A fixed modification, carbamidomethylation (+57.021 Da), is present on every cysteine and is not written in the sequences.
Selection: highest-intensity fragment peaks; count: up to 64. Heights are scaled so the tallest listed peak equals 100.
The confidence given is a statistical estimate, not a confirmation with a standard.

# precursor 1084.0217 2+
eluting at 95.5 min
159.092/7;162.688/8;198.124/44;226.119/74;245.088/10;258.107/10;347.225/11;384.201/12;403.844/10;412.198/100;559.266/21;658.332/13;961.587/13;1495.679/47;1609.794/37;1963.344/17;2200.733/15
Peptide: [+26.0157]-QAWFIENEEQEYVQTVK (0.40)
Measured neutral mass: 2166.029 Da
Peak assignments: y3 347.225, y12 1495.679, b2 226.119, b3 412.198, b4 559.266, a2 198.124, a3 384.201, int EQ 258.107, imm. W 159.092

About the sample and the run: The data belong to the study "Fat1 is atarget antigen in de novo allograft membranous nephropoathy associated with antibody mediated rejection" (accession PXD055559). The sample under study is from Homo sapiens. The sample: material: kidney allograft glomeruli (laser-microdissected, FFPE). For digestion, trypsin was used. What were the spectra measured on? Q Exactive.